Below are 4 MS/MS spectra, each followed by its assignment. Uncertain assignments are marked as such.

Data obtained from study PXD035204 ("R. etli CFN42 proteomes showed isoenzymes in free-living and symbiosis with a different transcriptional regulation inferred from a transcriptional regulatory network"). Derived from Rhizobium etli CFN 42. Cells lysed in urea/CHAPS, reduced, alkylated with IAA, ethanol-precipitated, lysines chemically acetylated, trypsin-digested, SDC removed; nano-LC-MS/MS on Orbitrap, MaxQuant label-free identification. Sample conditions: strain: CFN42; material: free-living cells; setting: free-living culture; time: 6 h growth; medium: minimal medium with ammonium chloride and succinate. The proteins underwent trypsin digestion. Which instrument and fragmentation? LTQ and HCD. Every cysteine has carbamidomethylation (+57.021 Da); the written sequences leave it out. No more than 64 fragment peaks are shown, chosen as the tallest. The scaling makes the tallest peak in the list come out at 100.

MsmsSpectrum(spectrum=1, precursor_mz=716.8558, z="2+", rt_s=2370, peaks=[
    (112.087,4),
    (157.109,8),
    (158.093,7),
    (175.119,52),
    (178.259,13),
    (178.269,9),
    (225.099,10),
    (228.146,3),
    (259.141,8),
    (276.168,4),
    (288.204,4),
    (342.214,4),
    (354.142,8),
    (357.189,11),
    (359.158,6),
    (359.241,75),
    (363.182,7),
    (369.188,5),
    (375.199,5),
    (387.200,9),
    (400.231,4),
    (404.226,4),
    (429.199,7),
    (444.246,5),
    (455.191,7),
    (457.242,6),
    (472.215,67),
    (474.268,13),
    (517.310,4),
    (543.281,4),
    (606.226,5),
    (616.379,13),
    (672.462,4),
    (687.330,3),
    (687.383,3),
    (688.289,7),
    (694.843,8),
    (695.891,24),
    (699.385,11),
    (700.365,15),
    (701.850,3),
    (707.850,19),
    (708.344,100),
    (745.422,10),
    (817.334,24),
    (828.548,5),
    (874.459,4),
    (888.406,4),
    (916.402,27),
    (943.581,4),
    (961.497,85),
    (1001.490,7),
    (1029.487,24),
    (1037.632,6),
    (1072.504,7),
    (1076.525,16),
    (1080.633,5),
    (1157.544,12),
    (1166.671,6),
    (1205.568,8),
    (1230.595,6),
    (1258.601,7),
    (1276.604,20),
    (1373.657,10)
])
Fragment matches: 175.119 (y1 +R), 276.168 (y2 +T), 404.226 (y3 +Q), 517.310 (y4 +I), 616.379 (y5 +V), 745.422 (y6 +E), 874.459 (y7 +E), 961.497 (y8 +S), 1076.525 (y9 +D), 1205.568 (y10 +E), 1276.604 (y11 +A), 228.146 (b2 +RA), 357.189 (b3 +E), 472.215 (b4 +D), 688.289 (b6 +SE), 817.334 (b7 +E), 916.402 (b8 +V), 1029.487 (b9 +I), 1157.544 (b10 +Q), 1258.601 (b11 +T), 157.109 (y1-H2O), 158.093 (y1-NH3), 259.141 (y2-NH3), 387.200 (y3-NH3), 455.191 (b4-NH3), 888.406 (a8), 1001.490 (a9), 1230.595 (a11), 707.850 (prec-H2O²⁺), 708.344 (prec-NH3²⁺), 112.087 (immonium R-NH3)
Interpretation: RAEDSEEVIQTR
Reliability: 99%
Modifications: none
Mass error: +1.2 ppm
Source protein: Guanylate kinase (gmk, Q2KA85)
Order taken from the database: none

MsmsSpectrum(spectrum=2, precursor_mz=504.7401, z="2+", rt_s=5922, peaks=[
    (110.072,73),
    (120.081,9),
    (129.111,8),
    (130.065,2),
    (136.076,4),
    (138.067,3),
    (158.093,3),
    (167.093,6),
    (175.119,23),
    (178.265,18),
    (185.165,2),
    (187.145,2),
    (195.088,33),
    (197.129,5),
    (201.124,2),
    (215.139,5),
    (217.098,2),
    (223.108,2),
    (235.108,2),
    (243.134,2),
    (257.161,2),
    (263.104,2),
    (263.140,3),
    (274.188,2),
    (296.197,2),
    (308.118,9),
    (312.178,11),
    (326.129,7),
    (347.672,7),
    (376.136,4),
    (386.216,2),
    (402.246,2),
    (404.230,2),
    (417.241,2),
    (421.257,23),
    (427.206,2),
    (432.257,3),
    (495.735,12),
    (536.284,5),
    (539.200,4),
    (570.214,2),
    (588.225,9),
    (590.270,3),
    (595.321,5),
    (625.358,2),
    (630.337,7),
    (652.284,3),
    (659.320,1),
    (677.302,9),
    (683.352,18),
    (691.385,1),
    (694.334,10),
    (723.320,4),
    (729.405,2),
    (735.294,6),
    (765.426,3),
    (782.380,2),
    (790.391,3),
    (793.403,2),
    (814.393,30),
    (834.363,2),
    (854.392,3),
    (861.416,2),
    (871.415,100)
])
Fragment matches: 175.119 (y1 +R), 274.188 (y2 +V), 421.257 (y3 +F), 536.284 (y4 +D), 683.352 (y5 +F), 814.393 (y6 +M), 871.415 (y7 +G), 195.088 (b2 +HG), 326.129 (b3 +M), 588.225 (b5 +FD), 735.294 (b6 +F), 834.363 (b7 +V), 158.093 (y1-NH3), 257.161 (y2-NH3), 404.230 (y3-NH3), 854.392 (y7-NH3), 427.206 (y7-H2O²⁺), 308.118 (b3-H2O), 570.214 (b5-H2O), 167.093 (a2), 495.735 (prec-H2O²⁺), 235.108 (int. FD-CO), 263.104 (int. FD), 110.072 (immonium H), 120.081 (immonium F)
Interpretation: HGMFDFVR
Reliability: 99%
Modifications: none
Mass error: +0.9 ppm
Source protein: Guanylate kinase (gmk, Q2KA85)
Order taken from the database: none

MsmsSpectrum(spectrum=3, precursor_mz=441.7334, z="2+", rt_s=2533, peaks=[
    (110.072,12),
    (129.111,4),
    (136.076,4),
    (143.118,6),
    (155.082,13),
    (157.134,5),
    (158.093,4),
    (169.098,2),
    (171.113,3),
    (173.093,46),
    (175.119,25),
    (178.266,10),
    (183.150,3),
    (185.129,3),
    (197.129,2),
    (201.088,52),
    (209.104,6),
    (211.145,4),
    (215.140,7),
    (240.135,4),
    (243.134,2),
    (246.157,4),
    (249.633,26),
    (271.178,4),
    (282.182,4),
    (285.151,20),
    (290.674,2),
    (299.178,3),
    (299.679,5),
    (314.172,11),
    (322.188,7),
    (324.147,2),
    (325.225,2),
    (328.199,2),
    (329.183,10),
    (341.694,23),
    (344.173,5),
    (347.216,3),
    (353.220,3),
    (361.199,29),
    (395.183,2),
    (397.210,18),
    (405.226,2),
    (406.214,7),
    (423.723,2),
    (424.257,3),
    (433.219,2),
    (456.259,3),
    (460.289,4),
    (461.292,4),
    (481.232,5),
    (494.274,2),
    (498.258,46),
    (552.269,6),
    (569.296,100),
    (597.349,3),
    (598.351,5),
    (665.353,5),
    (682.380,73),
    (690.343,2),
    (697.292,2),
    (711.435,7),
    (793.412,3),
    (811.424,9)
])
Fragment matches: 175.119 (y1 +R), 361.199 (y2 +W), 498.258 (y3 +H), 569.296 (y4 +A), 285.151 (y4²⁺), 682.380 (y5 +L), 341.694 (y5²⁺), 811.424 (y6 +E), 406.214 (y6²⁺), 201.088 (b2 +AE), 314.172 (b3 +L), 158.093 (y1-NH3), 344.173 (y2-NH3), 481.232 (y3-NH3), 552.269 (y4-NH3), 665.353 (y5-NH3), 793.412 (y6-H2O), 397.210 (y6-H2O²⁺), 690.343 (b6-H2O), 173.093 (a2), 433.219 (prec-NH3²⁺), 157.134 (int. LA-CO), 185.129 (int. LA), 209.104 (int. AH), 215.140 (int. EL-CO), 243.134 (int. EL), 322.188 (int. LAH), 324.147 (int. HW), 395.183 (int. AHW), 110.072 (immonium H)
Interpretation: AELAHWR
Reliability: 55%
Competing matches: AEIAHWR (prob. 40%)

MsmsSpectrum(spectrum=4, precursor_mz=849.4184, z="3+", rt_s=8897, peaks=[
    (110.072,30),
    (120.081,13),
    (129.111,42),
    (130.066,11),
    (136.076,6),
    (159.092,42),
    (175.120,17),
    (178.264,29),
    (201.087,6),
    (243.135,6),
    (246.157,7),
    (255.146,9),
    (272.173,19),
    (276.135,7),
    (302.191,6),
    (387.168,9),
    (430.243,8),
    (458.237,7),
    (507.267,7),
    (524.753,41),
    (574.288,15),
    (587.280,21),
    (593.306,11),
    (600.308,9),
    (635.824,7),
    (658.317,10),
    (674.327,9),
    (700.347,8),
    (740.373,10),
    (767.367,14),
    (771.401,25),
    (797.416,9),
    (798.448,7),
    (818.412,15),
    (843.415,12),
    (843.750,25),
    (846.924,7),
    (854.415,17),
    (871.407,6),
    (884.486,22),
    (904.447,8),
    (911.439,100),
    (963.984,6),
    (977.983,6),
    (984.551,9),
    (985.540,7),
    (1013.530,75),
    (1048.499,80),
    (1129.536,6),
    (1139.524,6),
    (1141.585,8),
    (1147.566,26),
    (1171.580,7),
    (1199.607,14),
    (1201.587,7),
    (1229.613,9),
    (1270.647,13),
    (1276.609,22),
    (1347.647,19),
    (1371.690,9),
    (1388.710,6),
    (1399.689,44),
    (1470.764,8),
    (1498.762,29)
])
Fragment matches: 175.120 (y1 +R), 272.173 (y2 +P), 430.243 (y4 +GT), 593.306 (y5 +Y), 740.373 (y6 +F), 854.415 (y7 +N), 911.439 (y8 +G), 1048.499 (y9 +H), 524.753 (y9²⁺), 1147.566 (y10 +V), 574.288 (y10²⁺), 1276.609 (y11 +E), 1347.647 (y12 +A), 674.327 (y12²⁺), 767.367 (y13²⁺ +W), 587.280 (b5), 658.317 (b6 +A), 771.401 (b7 +L), 884.486 (b8 +L), 1013.530 (b9 +E), 507.267 (b9²⁺), 1199.607 (b10 +W), 600.308 (b10²⁺), 1270.647 (b11 +A), 635.824 (b11²⁺), 1399.689 (b12 +E), 700.347 (b12²⁺), 1498.762 (b13 +V), 818.412 (b14²⁺ +H), 846.924 (b15²⁺ +G), 255.146 (y2-NH3), 985.540 (a9), 1371.690 (a12), 1470.764 (a13), 843.415 (prec-H2O³⁺), 843.750 (prec-NH3³⁺), 201.087 (int. AE), 243.135 (int. LE), 387.168 (int. EWA), 110.072 (immonium H), 120.081 (immonium F), 136.076 (immonium Y), 159.092 (immonium W)
Interpretation: LRDSDALLEWAEVHGNFYGTPR
Reliability: 99%
Modifications: none
Mass error: -0.6 ppm
Source protein: Guanylate kinase (gmk, Q2KA85)
Order taken from the database: L1-D5, G19-T20